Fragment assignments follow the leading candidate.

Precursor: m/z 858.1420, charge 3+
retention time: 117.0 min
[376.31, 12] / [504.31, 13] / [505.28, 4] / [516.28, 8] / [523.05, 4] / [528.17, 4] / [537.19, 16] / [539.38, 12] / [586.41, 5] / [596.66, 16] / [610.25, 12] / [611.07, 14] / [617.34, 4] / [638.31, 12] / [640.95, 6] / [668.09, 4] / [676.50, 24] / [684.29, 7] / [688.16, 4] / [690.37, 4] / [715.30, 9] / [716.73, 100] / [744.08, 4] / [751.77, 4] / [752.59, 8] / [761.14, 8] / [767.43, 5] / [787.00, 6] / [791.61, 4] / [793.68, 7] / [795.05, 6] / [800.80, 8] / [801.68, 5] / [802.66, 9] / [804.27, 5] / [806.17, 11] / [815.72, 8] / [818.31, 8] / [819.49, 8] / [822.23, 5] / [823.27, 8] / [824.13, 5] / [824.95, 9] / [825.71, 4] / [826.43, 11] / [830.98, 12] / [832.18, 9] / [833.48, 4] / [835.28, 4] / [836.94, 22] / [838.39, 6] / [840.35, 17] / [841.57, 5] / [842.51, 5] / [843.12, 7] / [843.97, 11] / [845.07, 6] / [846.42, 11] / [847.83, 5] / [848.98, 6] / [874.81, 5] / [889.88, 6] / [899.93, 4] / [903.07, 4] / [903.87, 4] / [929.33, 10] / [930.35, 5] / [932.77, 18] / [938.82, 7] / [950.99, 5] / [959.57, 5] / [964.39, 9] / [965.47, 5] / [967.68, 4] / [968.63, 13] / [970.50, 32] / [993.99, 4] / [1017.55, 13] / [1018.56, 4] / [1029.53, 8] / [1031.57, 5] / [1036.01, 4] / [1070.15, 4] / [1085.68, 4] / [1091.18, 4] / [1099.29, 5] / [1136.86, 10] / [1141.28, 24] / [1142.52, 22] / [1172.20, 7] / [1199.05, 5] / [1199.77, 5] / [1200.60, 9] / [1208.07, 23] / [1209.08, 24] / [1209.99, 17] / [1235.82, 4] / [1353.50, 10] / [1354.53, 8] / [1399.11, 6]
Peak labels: 376.31 -> y1 | 537.19 -> b6++ | 539.38 -> y2 | 586.41 -> b4 | 610.25 -> b7++ | 638.31 -> y3 | 715.30 -> b5 | 716.73 -> b9++ | 767.43 -> y4 | 802.66 -> b11++ | 929.33 -> y12++ | 993.99 -> y13++ | 1017.55 -> b15++ | 1029.53 -> y14++ | 1136.86 -> y16++ | 1353.50 -> y10 | 1354.53 -> y10 M+1
Potential peptides:
1. (+229.16)-ATLAEK(+229.16)FPDATDSEVYK(+229.16) (confidence 99%)
Mods: a TMT 6/10/11-plex tag on the N-terminus, a TMT 6/10/11-plex tag on K6 and a TMT 6/10/11-plex tag on K17 | Calculated mass: 2571.4041 Da | Precursor mass error: +0.0 ppm | Matched intensity: 27% | Bond coverage: 12 of 16 | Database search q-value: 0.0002 | Order taken from the database: T2-L3, P8-D9, A10-T11, D12-S13

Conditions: This sample is of Homo sapiens origin. Experimental condition: run type: fraction series; material: hiPSC-derived pancreatic endocrine cells and adult pancreatic islets (mixed in TMT pool); extract: basic pH reversed-phase peptide fraction. enzyme=trypsin. Measured on Orbitrap Fusion (CID). Fragments were measured at unit resolution, so match them within 0.5 m/z.